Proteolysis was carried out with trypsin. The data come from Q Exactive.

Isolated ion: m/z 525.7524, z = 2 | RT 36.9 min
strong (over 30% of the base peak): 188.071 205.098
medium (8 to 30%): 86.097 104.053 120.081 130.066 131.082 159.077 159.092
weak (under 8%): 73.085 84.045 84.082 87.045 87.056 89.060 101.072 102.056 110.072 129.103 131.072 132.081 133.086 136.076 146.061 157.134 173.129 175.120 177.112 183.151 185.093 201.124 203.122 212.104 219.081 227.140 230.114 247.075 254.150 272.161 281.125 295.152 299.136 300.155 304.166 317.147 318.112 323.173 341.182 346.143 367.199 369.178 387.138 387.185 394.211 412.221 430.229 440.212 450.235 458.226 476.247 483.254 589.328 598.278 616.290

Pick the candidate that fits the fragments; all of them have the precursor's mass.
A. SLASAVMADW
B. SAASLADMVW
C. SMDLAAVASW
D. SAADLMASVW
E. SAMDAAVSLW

Answer: B

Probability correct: 99%
Labelled peaks:
m/z 205.098: y1
m/z 86.097: Imm-L/I
m/z 159.092: Imm-W
m/z 159.077: b2
m/z 104.053: Imm-M
m/z 131.082: a2
m/z 299.136: b4-H2O
m/z 412.221: b5-H2O
m/z 230.114: b3
m/z 304.166: y2
m/z 387.185: int(SLAD)
m/z 317.147: b4
m/z 254.150: int(ASL-H2O)
m/z 616.290: b7
m/z 318.112: int(ADM)
m/z 430.229: b5
m/z 300.155: int(LAD)
m/z 483.254: b6-H2O
m/z 212.104: b3-H2O
m/z 272.161: int(ASL)
m/z 346.143: int(DMV)